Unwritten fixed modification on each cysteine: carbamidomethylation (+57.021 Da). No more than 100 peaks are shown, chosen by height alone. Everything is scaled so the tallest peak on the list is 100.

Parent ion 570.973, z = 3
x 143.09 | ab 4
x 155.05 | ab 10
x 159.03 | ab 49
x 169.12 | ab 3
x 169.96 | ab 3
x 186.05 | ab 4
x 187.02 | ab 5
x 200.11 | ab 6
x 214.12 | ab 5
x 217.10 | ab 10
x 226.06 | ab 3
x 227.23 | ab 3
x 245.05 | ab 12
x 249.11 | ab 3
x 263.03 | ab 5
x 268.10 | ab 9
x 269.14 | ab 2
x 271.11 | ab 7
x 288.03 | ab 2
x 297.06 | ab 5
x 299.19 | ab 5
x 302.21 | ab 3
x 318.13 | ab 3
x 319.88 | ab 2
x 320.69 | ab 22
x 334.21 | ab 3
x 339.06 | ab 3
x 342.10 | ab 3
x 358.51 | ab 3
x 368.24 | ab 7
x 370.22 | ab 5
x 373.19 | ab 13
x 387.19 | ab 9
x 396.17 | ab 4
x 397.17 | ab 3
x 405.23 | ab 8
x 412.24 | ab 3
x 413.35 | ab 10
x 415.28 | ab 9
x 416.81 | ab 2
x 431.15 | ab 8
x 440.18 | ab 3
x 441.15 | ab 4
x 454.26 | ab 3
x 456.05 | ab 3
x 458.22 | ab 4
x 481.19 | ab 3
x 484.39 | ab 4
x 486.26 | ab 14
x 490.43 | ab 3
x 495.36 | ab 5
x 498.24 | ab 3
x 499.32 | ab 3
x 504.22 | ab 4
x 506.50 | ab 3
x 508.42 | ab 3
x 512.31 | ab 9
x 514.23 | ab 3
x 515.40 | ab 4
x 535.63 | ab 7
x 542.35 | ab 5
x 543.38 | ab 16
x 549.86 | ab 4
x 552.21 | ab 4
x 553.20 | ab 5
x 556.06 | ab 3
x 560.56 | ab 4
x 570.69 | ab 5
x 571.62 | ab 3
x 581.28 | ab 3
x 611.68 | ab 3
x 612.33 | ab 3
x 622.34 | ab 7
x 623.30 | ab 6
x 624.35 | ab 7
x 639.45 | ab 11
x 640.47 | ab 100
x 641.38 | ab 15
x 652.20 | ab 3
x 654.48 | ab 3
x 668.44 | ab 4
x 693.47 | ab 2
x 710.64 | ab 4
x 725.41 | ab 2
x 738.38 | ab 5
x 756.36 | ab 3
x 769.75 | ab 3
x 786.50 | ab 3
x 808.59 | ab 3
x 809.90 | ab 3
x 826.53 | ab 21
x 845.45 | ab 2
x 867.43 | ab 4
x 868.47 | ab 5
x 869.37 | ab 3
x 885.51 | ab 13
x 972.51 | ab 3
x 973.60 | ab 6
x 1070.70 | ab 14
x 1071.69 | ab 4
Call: AAGVNVEPFWPGLFAK[+8.0142], firm, 99%
Modified residues: a heavy SILAC label on K16; Backbone bonds with an ion: 13 of 15; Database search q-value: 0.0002; Taxon: Homo sapiens; Neutral mass: 1709.897 Da; Residues whose order the peaks leave open: F14-A15
Peaks accounted for: 640.47 is y6, 159.03 is imm W, 320.69 is y6++, 826.53 is y7, 543.38 is y5, 486.26 is y4, 1070.70 is y9, 885.51 is b9, 373.19 is y3, 413.35 is b5, 155.05 is y1, 512.31 is b6, 624.35 is b7-NH3, 973.60 is y8, 200.11 is b3, 738.38 is b8, 299.19 is b4, 143.09 is b2

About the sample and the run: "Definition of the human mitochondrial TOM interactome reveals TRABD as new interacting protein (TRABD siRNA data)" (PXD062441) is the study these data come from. The material is from Homo sapiens. Recorded for this sample: strain: HEK293 Flp-In T-REx; material: whole cell lysate; medium: SILAC DMEM high glucose with 10% dialyzed FBS; time: 72 h after siRNA transfection; silac mix: TRABD siRNA versus non-targeting siRNA. Digestion was done with trypsin. How were the spectra acquired? On Orbitrap Ascend, using HCD. Expect fragment mass errors of up to 0.5 m/z.